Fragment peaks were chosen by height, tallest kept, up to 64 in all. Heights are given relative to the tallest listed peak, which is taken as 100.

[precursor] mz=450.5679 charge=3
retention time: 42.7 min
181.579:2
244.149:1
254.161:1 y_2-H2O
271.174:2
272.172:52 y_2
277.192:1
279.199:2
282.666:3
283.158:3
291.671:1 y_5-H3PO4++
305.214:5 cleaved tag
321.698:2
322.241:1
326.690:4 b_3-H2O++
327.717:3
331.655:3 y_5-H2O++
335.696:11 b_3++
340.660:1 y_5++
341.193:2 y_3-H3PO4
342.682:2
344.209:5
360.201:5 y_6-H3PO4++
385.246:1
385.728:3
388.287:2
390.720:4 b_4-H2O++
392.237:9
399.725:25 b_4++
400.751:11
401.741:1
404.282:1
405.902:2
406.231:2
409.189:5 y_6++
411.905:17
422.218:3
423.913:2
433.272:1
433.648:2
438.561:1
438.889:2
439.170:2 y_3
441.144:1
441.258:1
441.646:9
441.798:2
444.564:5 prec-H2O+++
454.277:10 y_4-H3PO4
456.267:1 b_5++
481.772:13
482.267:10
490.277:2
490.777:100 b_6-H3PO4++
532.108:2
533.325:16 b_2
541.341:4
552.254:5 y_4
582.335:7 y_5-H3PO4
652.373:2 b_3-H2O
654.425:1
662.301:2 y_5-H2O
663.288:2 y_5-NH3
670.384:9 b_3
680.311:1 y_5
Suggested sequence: [+304.2071]-LDHQLS[+79.9663]PR (0.99)
Modifications: a TMTpro tag on the N-terminus and phosphorylation on S6 | Precursor error: -0.5 ppm | Protein: FYVE, RhoGEF and PH domain-containing protein 6 (Fgd6, Q69ZL1) | Organism: Mus musculus | Precursor neutral mass: 1348.682 Da

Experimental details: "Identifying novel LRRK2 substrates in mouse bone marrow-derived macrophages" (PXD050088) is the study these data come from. The sample was obtained from Mus musculus. Sample conditions: material: bone marrow-derived macrophages. Proteins were proteolysed with trypsin. Instrument: Orbitrap Eclipse, CID.